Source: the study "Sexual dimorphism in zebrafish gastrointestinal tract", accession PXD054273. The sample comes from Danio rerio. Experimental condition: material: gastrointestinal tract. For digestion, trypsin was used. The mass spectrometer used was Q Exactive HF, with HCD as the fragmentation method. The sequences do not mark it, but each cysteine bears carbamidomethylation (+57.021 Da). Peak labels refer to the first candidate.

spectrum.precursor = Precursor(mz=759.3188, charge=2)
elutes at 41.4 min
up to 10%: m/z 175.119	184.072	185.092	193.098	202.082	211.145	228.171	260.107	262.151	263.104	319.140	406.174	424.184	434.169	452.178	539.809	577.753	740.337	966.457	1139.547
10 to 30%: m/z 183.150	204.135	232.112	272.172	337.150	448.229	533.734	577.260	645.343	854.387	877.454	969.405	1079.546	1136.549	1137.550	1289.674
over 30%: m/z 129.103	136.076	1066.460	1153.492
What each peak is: y1+ (175.119), y2+ (262.151), y3+ (448.229), y5+ (740.337), y6+ (854.387), y7+ (969.405), y8+ (1066.460), y8++ (533.734), y9+ (1153.492), b3+ (202.082), b5+ (452.178), b3-H2O+ (184.072), b5-H2O+ (434.169), a5+ (424.184), int(SP) (185.092), Imm-Y (136.076)
Candidate: GSGYSPDNYEWSR [secure, 99%]
Precursor error: +0.8 ppm; Intensity explained: 49%; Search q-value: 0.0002; From protein: Agmatinase, mitochondrial (agmat, Q08C97); Location: 240-252; Protein's organism: Danio rerio